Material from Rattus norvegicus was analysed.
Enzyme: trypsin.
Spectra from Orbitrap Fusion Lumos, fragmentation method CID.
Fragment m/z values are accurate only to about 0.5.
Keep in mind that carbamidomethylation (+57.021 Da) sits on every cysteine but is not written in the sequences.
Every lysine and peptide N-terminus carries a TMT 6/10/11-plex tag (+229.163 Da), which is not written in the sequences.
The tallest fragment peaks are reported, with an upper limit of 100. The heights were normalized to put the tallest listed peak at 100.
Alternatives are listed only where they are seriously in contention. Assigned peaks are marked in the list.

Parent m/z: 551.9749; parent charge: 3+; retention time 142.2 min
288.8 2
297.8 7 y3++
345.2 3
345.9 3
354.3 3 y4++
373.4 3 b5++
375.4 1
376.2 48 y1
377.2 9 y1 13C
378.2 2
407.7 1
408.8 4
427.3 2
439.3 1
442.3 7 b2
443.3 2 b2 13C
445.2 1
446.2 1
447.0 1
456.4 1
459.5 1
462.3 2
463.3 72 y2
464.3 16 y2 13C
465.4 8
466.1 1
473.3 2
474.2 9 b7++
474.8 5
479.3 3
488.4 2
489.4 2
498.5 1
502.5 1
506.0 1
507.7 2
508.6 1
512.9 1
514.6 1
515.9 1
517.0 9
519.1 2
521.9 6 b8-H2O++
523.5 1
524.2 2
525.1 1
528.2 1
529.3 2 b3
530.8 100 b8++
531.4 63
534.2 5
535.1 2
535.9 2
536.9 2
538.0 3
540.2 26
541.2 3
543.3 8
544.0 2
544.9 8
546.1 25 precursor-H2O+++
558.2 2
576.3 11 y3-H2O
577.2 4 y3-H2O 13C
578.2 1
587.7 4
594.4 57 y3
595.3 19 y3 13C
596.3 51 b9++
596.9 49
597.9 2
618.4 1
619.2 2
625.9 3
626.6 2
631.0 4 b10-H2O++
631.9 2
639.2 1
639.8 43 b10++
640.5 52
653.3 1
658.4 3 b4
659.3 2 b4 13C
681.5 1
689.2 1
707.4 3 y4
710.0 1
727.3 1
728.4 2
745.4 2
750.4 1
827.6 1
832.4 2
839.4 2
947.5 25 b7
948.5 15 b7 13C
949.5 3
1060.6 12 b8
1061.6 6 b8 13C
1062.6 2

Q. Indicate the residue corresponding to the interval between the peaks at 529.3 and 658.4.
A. The match is glutamate (E): gap 129.1, residue mass 129.0.

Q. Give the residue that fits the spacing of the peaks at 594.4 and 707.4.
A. Measured gap 113.0 versus residue mass 113.1: a match to leucine or isoleucine (L/I).

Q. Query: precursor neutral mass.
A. A neutral mass of 1652.903 Da follows from (m/z − 1.00728) × 3.

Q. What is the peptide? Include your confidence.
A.
- LVSESSDIMSK - 99%

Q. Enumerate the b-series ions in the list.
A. b2, b3, b4, b5, b7, b8, b9 and b10.

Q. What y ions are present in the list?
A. y1, y2, y3 and y4.